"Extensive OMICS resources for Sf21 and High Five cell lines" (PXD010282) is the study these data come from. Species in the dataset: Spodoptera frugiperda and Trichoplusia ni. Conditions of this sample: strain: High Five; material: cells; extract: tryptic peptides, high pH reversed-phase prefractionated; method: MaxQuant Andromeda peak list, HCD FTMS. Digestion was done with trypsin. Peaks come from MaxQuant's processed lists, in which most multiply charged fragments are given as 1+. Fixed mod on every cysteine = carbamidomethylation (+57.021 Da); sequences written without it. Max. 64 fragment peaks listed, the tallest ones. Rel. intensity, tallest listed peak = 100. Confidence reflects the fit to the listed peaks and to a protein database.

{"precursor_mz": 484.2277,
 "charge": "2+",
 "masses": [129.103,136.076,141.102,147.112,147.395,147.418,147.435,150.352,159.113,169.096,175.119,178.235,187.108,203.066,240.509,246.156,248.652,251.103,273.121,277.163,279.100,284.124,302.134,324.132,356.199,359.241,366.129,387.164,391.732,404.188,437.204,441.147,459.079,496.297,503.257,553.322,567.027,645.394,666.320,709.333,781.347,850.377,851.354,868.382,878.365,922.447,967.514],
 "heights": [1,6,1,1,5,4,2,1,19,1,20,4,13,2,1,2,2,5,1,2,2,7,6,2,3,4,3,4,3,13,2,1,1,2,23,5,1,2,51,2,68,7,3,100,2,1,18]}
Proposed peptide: VSDYVNDR
Estimated probability: 99%
Modifications: none | Chemical formula: C40H62N12O16 | Calculated mass: 966.4407 Da | Share of listed intensity explained: 81% | Bonds covered: 6 of 7 | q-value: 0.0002 | Observed mass: 966.441 Da | Order taken from the database: N6-D7
Assignments: 136.076 = Y immonium, 159.113 = a2, 169.096 = b2-18, 175.119 = y1, 187.108 = b2, 203.066 = int(SD), 251.103 = int(DY-28), 273.121 = y2-17, 279.100 = int(DY), 284.124 = b3-18, 302.134 = b3, 366.129 = int(SDY), 387.164 = y3-17, 404.188 = y3, 503.257 = y4, 666.320 = y5, 781.347 = y6, 851.354 = y7-17, 868.382 = y7